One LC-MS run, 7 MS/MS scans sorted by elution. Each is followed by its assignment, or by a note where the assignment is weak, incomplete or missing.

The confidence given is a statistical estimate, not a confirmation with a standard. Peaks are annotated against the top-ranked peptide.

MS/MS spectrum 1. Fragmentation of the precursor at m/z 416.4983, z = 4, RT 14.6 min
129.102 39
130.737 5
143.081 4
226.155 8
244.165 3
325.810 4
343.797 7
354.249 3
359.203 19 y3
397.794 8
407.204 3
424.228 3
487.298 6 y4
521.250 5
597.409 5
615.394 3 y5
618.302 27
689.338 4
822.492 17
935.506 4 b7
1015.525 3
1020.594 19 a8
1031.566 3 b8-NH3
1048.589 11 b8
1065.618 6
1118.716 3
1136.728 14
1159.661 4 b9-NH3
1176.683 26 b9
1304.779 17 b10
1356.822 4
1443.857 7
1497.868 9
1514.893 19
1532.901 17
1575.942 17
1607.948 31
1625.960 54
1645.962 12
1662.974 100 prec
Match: RKWHRNGIKKPRS - 90%
Mods: none
Formula: C73H123N29O16
Precursor mass error: -3.7 ppm
Backbone bonds with an ion: 4 of 12
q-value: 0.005
Neutral mass: 1661.964 Da

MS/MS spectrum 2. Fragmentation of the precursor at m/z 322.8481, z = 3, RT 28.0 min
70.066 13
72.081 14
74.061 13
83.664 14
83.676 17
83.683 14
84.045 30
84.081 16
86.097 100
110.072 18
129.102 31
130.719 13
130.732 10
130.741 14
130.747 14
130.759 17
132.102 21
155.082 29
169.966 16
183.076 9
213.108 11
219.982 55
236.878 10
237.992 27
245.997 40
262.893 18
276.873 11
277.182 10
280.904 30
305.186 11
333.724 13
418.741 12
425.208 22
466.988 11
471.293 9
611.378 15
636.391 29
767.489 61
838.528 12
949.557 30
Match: unknown
Neutral mass: 965.522 Da

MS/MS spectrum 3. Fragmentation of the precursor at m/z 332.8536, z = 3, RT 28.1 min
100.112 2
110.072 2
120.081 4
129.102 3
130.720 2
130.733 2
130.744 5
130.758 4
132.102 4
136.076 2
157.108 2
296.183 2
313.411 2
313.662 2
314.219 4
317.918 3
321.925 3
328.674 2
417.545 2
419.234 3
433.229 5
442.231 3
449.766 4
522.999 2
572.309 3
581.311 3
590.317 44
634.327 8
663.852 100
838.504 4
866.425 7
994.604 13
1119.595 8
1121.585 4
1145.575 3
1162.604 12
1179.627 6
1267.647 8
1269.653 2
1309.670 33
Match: unassigned
Neutral mass: 995.539 Da

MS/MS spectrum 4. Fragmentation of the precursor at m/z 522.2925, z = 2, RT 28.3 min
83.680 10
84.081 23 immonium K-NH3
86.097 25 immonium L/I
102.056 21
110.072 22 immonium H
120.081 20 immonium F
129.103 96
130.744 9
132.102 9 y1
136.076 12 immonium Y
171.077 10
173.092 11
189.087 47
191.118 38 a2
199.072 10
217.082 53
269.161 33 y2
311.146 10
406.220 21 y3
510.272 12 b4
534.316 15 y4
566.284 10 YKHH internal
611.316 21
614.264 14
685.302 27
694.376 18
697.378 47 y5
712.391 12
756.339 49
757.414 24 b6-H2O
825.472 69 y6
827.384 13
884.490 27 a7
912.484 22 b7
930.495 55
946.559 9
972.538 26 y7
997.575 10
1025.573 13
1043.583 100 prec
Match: AFKYKHHL - 99%
Mods: none
Formula: C51H74N14O10
Precursor mass error: -0.8 ppm
Backbone bonds with an ion: 7 of 7
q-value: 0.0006
Neutral mass: 1042.570 Da

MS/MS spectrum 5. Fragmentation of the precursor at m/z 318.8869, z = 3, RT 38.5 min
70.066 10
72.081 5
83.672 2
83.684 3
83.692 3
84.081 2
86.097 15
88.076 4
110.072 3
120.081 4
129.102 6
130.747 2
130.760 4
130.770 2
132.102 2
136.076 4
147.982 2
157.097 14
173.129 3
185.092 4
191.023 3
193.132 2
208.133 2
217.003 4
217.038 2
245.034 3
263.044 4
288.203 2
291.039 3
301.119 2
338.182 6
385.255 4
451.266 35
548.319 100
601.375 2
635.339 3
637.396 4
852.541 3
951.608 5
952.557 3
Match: none found
Neutral mass: 953.639 Da

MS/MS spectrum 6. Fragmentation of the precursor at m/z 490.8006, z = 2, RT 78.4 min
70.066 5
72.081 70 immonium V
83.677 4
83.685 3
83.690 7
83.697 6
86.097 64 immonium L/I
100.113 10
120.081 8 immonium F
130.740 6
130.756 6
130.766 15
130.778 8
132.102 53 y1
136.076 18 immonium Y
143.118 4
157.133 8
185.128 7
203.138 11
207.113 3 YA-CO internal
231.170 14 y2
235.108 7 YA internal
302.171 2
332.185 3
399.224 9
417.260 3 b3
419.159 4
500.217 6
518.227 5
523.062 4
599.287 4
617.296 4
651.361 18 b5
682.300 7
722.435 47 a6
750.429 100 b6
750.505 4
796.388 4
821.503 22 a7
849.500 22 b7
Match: FLRYAVVL - 80%
Neutral mass: 979.587 Da

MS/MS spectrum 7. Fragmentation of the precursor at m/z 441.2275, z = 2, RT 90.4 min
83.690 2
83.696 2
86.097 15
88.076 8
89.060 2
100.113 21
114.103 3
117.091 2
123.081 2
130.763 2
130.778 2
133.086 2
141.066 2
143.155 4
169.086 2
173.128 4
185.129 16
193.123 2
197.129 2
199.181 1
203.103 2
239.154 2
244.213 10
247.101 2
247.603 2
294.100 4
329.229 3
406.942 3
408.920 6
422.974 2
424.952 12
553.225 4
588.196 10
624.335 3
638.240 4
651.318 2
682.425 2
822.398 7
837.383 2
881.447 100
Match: no confident match
Neutral mass: 880.440 Da

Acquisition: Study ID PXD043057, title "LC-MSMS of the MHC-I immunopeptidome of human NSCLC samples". Sampled organism(s): Homo sapiens. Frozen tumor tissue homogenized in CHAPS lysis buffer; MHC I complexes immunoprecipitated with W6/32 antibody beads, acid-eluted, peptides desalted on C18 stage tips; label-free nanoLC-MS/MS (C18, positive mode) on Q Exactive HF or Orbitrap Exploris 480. Recorded for this sample: material: lung tumor tissue; clinical group: non-small cell lung carcinoma; extract: MHC class I immunoprecipitation (W6/32), eluted peptides. Digestion: none; peptides measured without protease treatment.